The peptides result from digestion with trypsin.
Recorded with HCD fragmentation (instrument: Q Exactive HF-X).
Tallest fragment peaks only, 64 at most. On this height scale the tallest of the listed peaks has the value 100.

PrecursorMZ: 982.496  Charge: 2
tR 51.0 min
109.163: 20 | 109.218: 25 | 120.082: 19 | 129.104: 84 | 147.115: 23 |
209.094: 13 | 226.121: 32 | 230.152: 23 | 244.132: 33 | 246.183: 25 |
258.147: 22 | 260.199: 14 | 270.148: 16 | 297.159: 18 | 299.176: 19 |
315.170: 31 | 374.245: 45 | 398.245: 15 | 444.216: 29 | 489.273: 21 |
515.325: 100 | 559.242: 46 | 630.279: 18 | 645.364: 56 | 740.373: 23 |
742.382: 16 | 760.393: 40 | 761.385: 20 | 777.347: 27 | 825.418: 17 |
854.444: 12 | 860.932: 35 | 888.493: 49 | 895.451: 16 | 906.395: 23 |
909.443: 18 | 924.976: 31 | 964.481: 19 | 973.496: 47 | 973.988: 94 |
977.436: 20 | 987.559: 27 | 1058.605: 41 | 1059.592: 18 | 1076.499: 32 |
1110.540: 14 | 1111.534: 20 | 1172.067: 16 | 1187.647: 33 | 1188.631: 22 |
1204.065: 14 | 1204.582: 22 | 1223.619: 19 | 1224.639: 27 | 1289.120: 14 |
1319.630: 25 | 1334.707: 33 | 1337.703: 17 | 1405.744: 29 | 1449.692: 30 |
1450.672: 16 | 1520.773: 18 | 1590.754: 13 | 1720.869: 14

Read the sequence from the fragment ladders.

Precursor: m/z 982.496; charge: 2+; neutral mass: 1962.977 Da.

Take water plus a proton (19.018) as the start and read the y series from the C-terminus:
y1 147.115: +128.097 = K
y2 260.199: +113.084 = L/I
y3 374.245: +114.046 = N
y4 489.273: +115.028 = D
y(n) 645.364: +156.091 = tentatively R, or G + V, order unknown
y(n) 760.393: +115.029 = D
y(n) 888.493: +128.100 = K
y(n) 987.559: +99.066 = V
y(n) 1058.605: +71.046 = A
y(n) 1187.647: +129.042 = E
y(n) 1334.707: +147.060 = F
y(n) 1405.744: +71.037 = A
y(n) 1520.773: +115.029 = D
y(n) 1720.869: +200.096 = tentatively A + E, order unknown
Beyond the last y ion, up to the whole peptide (MH+): 243.12 = tentatively D + K, or G + W, or R + S, order unknown

Reading from the N-terminal end, the b series starts at a proton (1.007):
b2 244.132: +243.125 = tentatively D + K, or R + S, order unknown
b3 315.170: +71.038 = A
b4 444.216: +129.046 = E
b5 559.242: +115.026 = D
b6 630.279: +71.037 = A
b7 777.347: +147.068 = F
b8 906.395: +129.048 = E
b9 977.436: +71.041 = A
b10 1076.499: +99.063 = V
b11 1204.582: +128.083 = K

Sequence with mass gaps: <243.125>AEDAFEAVKD<156.091>DNLK. I and L are not distinguished.

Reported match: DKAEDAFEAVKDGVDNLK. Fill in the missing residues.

DK accounts for the 243.125 gap (calc. 243.122).
GV accounts for the 156.091 gap (calc. 156.090).
The whole peptide comes to 1962.953 Da, against 1962.977 measured.

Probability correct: 99%
What each peak is:
120.082 → immonium F
129.104 → y1-H2O
147.115 → y1
226.121 → b2-H2O
244.132 → b2
260.199 → y2
297.159 → b3-H2O
315.170 → b3
374.245 → y3
444.216 → b4
489.273 → y4
559.242 → b5
630.279 → b6
645.364 → y6
742.382 → y7-H2O
760.393 → y7
777.347 → b7
825.418 → y15++
860.932 → y16++
888.493 → y8
906.395 → b8
909.443 → b17++
924.976 → y17++
973.496 → prec-H2O++
973.988 → prec-NH3++
977.436 → b9
987.559 → y9
1058.605 → y10
1076.499 → b10
1187.647 → y11
1204.582 → b11
1319.630 → b12
1334.707 → y12
1405.744 → y13
1520.773 → y14
1590.754 → b15
1720.869 → y16